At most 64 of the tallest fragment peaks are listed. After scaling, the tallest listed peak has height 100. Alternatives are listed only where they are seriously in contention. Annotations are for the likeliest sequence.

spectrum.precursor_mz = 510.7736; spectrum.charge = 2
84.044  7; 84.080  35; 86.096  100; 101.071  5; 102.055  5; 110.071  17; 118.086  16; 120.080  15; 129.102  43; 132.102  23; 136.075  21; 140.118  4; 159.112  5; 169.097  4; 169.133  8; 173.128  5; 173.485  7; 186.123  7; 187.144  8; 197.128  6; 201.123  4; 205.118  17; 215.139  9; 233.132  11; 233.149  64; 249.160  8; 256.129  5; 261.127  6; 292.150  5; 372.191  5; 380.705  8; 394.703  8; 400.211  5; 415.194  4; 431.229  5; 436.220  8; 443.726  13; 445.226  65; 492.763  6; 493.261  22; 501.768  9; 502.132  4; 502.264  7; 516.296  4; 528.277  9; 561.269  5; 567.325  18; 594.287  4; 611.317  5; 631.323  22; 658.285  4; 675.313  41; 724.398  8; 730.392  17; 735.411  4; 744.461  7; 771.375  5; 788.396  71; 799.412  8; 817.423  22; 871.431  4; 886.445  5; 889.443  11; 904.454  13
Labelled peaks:
* 132.10 = y1
* 233.15 = y2
* 261.13 = b2
* 561.27 = b5
* 675.31 = b6
* 788.40 = b7
* 394.70 = b7^2
* 889.44 = b8
* 445.23 = b8^2
* 215.14 = y2-18
* 197.13 = b2-64
* 372.19 = b3-17
* 611.32 = b6-64
* 658.29 = b6-17
* 724.40 = b7-64
* 771.38 = b7-17
* 871.43 = b8-18
* 436.22 = b8-18^2
* 233.13 = a2
* 501.77 = parent-18^2
* 502.26 = parent-17^2
* 186.12 = internal KG
* 415.19 = internal KGDN
* 84.08 = immonium K-17
* 86.10 = immonium L/I
Proposed peptides:
- M[+15.9949]LKGDNITL 0.99
Modified residues: oxidation on M1
Formula: C43H77N11O15S
Matched intensity: 56%
Backbone bonds with an ion: 5 of 8
Precursor neutral mass: 1019.533 Da
Order not shown by the fragments: M1-L2, K3-D5

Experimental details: The analysed material came from Homo sapiens. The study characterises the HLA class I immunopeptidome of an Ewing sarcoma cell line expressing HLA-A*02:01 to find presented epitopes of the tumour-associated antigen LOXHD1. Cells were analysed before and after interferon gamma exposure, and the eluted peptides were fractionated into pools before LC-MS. Sample conditions: run type: fraction series; strain: SK-N-MC expressing HLA-A*02:01; material: cells; health: Ewing sarcoma; treatment: interferon gamma; dose: 100 IU/mL; time: 24 h; extract: HLA class I peptides (bb7.2 immunoprecipitation); fraction: 9. Digestion protocol: none (no protease). The mass spectrometer used was Orbitrap Fusion, with HCD as the fragmentation method.